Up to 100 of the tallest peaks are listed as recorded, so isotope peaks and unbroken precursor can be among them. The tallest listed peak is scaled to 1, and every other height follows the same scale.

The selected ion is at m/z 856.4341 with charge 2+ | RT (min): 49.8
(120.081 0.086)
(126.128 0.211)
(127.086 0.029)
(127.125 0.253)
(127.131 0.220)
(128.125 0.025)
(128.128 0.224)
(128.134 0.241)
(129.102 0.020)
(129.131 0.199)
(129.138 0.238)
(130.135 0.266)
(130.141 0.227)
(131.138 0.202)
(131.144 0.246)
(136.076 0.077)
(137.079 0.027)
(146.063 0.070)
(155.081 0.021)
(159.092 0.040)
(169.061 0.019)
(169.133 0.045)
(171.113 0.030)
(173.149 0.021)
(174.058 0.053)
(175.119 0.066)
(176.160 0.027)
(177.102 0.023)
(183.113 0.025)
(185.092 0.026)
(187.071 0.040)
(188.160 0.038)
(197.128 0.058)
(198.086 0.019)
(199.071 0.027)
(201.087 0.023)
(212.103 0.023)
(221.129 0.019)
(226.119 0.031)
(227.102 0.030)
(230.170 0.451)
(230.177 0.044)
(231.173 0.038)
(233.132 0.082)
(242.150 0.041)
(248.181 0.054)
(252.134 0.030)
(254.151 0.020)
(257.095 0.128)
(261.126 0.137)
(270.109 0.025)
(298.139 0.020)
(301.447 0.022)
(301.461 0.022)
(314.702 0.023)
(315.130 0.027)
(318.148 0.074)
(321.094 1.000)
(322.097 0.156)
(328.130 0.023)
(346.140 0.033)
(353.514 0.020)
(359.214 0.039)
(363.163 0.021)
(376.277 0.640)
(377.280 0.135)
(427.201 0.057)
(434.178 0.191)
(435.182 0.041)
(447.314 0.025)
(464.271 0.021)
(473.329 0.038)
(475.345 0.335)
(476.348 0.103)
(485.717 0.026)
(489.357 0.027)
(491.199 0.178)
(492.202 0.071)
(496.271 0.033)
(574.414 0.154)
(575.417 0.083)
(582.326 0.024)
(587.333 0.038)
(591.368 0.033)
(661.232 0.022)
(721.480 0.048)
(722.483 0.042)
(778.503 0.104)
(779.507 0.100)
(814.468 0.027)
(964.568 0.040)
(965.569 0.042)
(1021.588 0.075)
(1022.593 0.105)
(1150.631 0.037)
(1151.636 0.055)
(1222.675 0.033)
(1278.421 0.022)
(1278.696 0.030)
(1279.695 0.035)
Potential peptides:
#1 (ac)-MM(ox)LGAEGGEGFVVK(tmt): 0.95
#2 (ac)-M(ox)MLGAEGGEGFVVK(tmt): 0.05
PTMs: acetylation on the N-terminus, oxidation on M2 and a TMT 6/10/11-plex tag on K14; Error: +0.7 ppm; Share of listed intensity explained: 82%; Backbone bonds with an ion: 12 of 13; Precursor neutral mass: 1710.854 Da; Order taken from the database: G8-E9
Marked peaks (top candidate): b(2) (321.094) | y(1) (376.277) | cleaved tag (230.170) | y(2) (475.345) | tag reporter (130.135) | tag reporter (127.125) | tag reporter (131.144) | tag reporter (128.134) | tag reporter (129.138) | tag reporter (130.141) | tag reporter (128.128) | tag reporter (127.131) | tag reporter (126.128) | tag reporter (131.138) | tag reporter (129.131) | b(3) (434.178) | b(4) (491.199) | b(2) iso1 (322.097) | y(3) (574.414) | int. M(ox)L (261.126) | y(1) iso1 (377.280) | b(2)-CH4SO (257.095) | y(5) (778.503) | y(2) iso1 (476.348) | y(5) iso1 (779.507) | imm(F) (120.081) | y(3) iso1 (575.417) | int. M(ox)L-CO (233.132) | y(8) (1021.588) | int. M(ox)LG (318.148) | b(4) iso1 (492.202) | a(1) (146.063) | b(4)-CH4SO (427.201) | b(1) (174.058) | y(4) (721.480) | y(7) iso1 (965.569) | y(4) iso1 (722.483) | int. LGA (242.150) | b(3) iso1 (435.182) | y(7) (964.568) | int. EG (187.071) | cleaved tag iso1 (231.173) | y(9) (1150.631) | y(11) iso1 (1279.695) | y(11) (1278.696) | int. LG (171.113) | int. GAEG (315.130) | tag reporter (128.125) | int. AE (201.087) | int. EG-H2O (169.061)

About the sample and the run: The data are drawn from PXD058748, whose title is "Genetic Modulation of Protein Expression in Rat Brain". The sample material stems from Rattus norvegicus. Recorded for this sample: material: whole brain. Enzyme: trypsin. Tandem mass spectra were obtained on Orbitrap Fusion by means of HCD fragmentation.